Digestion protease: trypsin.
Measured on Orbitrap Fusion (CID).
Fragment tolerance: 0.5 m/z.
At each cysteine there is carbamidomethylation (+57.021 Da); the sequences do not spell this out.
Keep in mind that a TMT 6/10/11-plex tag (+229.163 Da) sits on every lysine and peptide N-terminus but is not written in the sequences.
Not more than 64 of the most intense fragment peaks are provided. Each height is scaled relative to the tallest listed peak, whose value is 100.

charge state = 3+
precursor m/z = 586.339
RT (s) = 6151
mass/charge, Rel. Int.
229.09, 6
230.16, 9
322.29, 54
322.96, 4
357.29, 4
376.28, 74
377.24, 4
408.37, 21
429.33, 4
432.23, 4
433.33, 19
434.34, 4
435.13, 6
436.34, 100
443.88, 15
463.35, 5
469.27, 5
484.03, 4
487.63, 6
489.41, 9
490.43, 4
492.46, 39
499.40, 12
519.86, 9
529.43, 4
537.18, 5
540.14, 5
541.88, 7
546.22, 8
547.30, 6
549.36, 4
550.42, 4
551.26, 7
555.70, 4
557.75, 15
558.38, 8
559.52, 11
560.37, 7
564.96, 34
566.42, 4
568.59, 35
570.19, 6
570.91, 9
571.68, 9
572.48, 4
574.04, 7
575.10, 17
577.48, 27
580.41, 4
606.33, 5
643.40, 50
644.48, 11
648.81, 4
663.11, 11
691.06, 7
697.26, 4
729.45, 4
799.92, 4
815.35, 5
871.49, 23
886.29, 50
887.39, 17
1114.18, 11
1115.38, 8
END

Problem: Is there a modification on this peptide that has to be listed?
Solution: No, there is none to report.

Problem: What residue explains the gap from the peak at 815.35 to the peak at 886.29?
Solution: A gap of 70.94 fits alanine (A), residue mass 71.04.

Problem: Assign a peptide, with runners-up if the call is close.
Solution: IATENGAPMPLGK - 0.99

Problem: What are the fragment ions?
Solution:
436.34: y6^2
376.28: y1
322.29: y4^2
886.29: b7
643.40: y4
492.46: b8^2
871.49: y6
408.37: b6^2
433.33: y2
887.39: b7 13C
557.75: b9^2 or y9^2
443.88: b7^2
663.11: b11^2
546.22: y3
606.33: b10^2
815.35: b6
377.24: y1 13C
434.34: y2 13C